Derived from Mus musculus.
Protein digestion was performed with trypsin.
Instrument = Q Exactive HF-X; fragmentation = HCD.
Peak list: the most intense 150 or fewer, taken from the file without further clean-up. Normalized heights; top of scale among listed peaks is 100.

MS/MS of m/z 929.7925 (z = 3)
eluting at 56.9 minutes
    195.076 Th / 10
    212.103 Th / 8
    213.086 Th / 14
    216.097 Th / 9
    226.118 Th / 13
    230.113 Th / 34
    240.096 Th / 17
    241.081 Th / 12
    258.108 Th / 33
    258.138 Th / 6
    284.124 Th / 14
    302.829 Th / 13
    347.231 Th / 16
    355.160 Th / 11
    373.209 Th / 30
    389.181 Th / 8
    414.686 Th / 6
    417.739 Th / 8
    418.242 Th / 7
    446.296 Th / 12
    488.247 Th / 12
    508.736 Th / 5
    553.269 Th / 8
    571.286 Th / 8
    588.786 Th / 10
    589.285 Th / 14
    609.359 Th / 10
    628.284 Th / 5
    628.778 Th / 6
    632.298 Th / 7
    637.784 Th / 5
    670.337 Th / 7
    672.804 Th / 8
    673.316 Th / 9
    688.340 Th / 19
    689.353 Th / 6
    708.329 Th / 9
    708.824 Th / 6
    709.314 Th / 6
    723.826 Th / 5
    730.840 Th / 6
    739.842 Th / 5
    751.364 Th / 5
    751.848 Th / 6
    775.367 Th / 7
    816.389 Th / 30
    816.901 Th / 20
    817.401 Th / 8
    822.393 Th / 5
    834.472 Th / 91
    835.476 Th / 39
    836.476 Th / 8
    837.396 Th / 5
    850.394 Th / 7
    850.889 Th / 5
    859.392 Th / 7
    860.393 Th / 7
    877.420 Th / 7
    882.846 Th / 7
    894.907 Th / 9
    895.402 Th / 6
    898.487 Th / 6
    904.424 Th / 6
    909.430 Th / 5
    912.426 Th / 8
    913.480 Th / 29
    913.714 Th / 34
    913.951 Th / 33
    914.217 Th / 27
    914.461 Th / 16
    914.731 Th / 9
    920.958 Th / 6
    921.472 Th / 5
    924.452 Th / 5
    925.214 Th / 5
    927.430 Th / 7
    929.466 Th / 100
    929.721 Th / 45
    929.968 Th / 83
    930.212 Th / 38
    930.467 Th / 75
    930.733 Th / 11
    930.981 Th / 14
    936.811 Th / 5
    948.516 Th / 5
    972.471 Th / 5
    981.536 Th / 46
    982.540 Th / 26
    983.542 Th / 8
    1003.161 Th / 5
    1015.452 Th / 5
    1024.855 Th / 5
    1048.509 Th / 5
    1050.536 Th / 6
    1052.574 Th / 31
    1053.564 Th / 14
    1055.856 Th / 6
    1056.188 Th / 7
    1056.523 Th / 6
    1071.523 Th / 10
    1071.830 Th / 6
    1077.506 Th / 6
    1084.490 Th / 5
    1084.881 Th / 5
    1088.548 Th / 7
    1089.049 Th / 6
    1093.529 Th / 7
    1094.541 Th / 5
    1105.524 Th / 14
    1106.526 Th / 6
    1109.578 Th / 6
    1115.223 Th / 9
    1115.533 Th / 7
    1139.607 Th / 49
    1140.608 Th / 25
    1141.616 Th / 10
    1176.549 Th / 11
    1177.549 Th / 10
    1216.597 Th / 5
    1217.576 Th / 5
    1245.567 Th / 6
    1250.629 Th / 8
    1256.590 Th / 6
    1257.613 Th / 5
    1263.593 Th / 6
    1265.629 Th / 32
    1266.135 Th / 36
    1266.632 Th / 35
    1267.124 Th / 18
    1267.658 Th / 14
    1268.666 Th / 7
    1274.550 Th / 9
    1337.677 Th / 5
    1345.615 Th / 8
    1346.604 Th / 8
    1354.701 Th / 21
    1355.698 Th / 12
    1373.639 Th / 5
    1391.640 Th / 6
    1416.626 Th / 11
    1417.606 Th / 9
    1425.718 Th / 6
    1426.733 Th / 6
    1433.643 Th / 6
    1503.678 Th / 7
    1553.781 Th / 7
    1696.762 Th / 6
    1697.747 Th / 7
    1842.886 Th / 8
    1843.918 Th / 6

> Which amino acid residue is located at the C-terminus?
K, lysine.

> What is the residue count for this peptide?
27 residues.

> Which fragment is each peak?
y3 +TVK 347.231; y4 +V 446.296; y5 +Y 609.359; y7 +PQ 834.472; y7^2 417.739; y8 +F 981.536; y9 +A 1052.574; y10 +S 1139.607; y11 +Q 1267.658; y12 +S 1354.701; y13 +A 1425.718; y15 +GA 1553.781; y21^2 1088.548; y25^2 1265.629; b2 +QE 258.108; b3 +P 355.160; b7 709.314; y11-NH3 1250.629; y12-NH3 1337.677; b2-H2O 240.096; b2-NH3 241.081; b8-H2O^2 414.686; b9-H2O 927.430; b10-NH3 1015.452; b13-NH3 1274.550; b13-NH3^2 637.784; b14-NH3 1345.615; b14-H2O^2 672.804; b15-NH3 1416.626; b15-H2O^2 708.329; b16-NH3 1503.678; b16-H2O^2 751.848; b18-H2O^2 859.392; b19-H2O^2 894.907; a2 230.113; internal SQ 216.097; internal PQ 226.118; internal EPG 284.124; internal PQY 389.181; internal PQYV 488.247; y7^2 iso1 418.242; y7 iso1 835.476; y7 iso2 836.476; b19-H2O^2 iso1 895.402; y8 iso1 982.540; y8 iso2 983.542; y21^2 iso1 1089.049; y10 iso1 1140.608; y10 iso2 1141.616; y25^2 iso1 1266.135; y25^2 iso2 1266.632; y25^2 iso3 1267.124; y11 iso1 1268.666; y12 iso1 1355.698; y13 iso1 1426.733

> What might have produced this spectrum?
#1 QEPGEAPHVSTTGAASQSAFPQYVTVK	99%

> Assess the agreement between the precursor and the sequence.
The deviation from the calculated m/z of 929.7910 is +1.6 ppm.

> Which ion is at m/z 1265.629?
That peak, m/z 1265.629, is y25^2: the last 25 residues (PGEAPHVSTTGAASQSAFPQYVTVK), charge 2+.

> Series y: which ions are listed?
y3, y4, y5, y7, y8, y9, y10, y11, y12, y13, y15, y21 and y25.

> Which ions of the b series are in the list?
b2, b3 and b7.